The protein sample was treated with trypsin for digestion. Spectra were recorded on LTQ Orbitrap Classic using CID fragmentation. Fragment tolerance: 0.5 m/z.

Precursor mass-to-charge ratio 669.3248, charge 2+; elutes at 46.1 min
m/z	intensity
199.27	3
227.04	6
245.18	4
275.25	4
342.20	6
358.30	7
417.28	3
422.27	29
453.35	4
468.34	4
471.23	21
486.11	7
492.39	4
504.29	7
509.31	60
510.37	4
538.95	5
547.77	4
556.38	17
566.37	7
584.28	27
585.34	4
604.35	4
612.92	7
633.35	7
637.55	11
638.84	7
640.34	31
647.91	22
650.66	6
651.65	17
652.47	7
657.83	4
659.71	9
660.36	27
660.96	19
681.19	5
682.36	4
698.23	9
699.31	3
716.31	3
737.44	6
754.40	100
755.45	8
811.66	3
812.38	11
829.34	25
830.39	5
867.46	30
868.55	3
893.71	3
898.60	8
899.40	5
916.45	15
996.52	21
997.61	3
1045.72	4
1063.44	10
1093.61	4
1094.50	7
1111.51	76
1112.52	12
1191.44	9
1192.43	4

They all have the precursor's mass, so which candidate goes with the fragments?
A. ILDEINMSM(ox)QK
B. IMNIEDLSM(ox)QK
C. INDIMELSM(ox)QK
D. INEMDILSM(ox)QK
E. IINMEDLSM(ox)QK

ILDEINMSM(ox)QK (A). The b and y ions that match come to 19 for A, 12 for B, 9 for C, 9 for D and 14 for E.

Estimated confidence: 99%
Fragment annotation: y2 at 275.25 | y3 at 422.27 | y4 at 509.31 | y5 at 640.34 | y6 at 754.40 | y7 at 867.46 | y8 at 996.52 | y9 at 1111.51 | y10++ at 612.92 | b2 at 227.04 | b3 at 342.20 | b4 at 471.23 | b5 at 584.28 | b6 at 698.23 | b7 at 829.34 | b8 at 916.45 | b9 at 1063.44 | b10 at 1191.44 | y6-NH3 at 737.44 | y9-H2O at 1093.61 | y9-NH3 at 1094.50 | b4-H2O at 453.35 | b5-H2O at 566.37 | b7-NH3 at 812.38 | a2 at 199.27 | y9++ or a5 at 556.38 | p-H2O++ at 660.36 | y4 M+1 at 510.37 | b5 M+1 at 585.34 | b6 M+1 at 699.31 | y6 M+1 at 755.45 | b7 M+1 at 830.39 | y7 M+1 at 868.55 | y8 M+1 at 997.61 | y9 M+1 at 1112.52 | b10 M+1 at 1192.43